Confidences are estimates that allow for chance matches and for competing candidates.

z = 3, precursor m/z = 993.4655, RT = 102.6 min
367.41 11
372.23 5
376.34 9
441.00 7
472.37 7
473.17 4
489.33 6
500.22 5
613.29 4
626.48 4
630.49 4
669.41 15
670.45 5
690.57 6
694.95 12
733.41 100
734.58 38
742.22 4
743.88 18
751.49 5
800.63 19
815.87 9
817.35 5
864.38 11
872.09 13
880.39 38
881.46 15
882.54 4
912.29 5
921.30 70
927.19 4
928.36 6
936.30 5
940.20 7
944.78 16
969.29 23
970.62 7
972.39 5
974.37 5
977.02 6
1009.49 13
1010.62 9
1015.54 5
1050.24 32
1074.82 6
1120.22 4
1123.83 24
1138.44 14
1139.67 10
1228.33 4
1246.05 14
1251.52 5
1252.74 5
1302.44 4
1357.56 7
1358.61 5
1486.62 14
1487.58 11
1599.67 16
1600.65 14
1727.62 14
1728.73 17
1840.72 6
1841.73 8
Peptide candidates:
1. [TMT6plex]-ELSEES[Phospho]EDEELQLEEFPM[Oxidation]LK[TMT6plex], probability 0.90
2. [TMT6plex]-ELS[Phospho]EESEDEELQLEEFPM[Oxidation]LK[TMT6plex], probability 0.10
The site of the modification is ambiguous.
PTMs: a TMT 6/10/11-plex tag on the N-terminus, phosphorylation on S6, oxidation on M18 and a TMT 6/10/11-plex tag on K20
Bond coverage: 12 of 19
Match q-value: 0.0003
Source protein: DnaJ homolog subfamily C member 2 (DNAJC2, Q99543)
Residues: 58-77
Taxon: Homo sapiens
Precursor neutral mass: 2977.375 Da
Residues the ladder does not order: E1-E5, S6-D8, P17-M18
Matched peaks, taking the likeliest candidate:
y1	376.34
y2	489.33
y4	733.41
y4^2+	367.41
y5	880.39
y6	1009.49
y7	1138.44
y8	1251.52
y8^2+	626.48
y9^2+	690.57
b5	817.35
b8	1228.33
b9	1357.56
b10	1486.62
b10^2+	743.88
b11	1599.67
b11^2+	800.63
b12	1727.62
b12^2+	864.38
b13	1840.72
b13^2+	921.30
b15^2+	1050.24
b16^2+	1123.83
b7-H3PO4	1015.54
b10-H3PO4^2+	694.95
b11-H3PO4^2+	751.49
b12-H3PO4^2+	815.87
b13-H3PO4^2+	872.09
b14-H3PO4^2+	936.30
y4 13C	734.58
y5 13C	881.46
y6 13C	1010.62
b9 13C	1358.61
b10 13C	1487.58
b11 13C	1600.65
b12 13C	1728.73
b13 13C	1841.73

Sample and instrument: The sample is from Homo sapiens. Sample details: strain: HEK293T; material: cells; extract: phosphopeptide enrichment (Fe-NTA); fraction: 4. Digestion was done with trypsin. Which instrument and fragmentation? Orbitrap Fusion Lumos and CID. Low-resolution MS/MS; allow 0.5 m/z on fragment masses.